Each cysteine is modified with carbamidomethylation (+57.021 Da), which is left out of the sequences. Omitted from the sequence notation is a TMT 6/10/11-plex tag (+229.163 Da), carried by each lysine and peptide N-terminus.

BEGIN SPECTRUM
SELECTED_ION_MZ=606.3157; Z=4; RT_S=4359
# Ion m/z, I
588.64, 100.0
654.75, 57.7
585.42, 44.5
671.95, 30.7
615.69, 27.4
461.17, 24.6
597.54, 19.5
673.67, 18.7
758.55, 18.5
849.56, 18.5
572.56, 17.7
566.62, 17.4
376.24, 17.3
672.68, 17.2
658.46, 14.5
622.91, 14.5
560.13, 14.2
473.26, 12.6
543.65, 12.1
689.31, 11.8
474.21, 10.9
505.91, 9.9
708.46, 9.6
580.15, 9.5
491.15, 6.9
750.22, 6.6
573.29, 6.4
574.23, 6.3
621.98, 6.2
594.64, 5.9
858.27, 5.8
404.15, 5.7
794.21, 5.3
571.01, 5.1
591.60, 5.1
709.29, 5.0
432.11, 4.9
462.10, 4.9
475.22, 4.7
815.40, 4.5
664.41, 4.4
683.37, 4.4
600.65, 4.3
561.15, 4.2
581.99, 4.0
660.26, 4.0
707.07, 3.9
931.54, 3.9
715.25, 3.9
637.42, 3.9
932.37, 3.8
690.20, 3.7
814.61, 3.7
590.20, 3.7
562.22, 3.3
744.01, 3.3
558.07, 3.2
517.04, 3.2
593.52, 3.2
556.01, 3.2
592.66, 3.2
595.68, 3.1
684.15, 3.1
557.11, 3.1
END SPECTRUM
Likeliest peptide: SDPGRETDDTLVLSFVGQTR
P(correct): 90%
Mods: only the fixed ones; Formula: C100[13C]4H169N28[15N]O37; Matched intensity: 14%; Bond coverage: 3 of 19; From protein: DNA damage-binding protein 1 (Ddb1, Q3U1J4); Species: Mus musculus; Neutral mass: 2421.234 Da; Order not fixed by the main ion series: S1-D2, P3-V12, L13-V16, G17-R20
Identified fragments: b2 432.11 | y4 461.17 | y4 iso1 462.10 | y5 or y10(2+) 560.13 | y6-H2O 689.31 | y6-H2O iso1 690.20 | b12(2+) 758.55 | b14-H2O(2+) 849.56

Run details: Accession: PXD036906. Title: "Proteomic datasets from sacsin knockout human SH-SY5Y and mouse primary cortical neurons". The sample derives from Mus musculus. Protease: trypsin. Fragmentation type: CID. Fragment masses are of low resolution, good to about 0.5 m/z.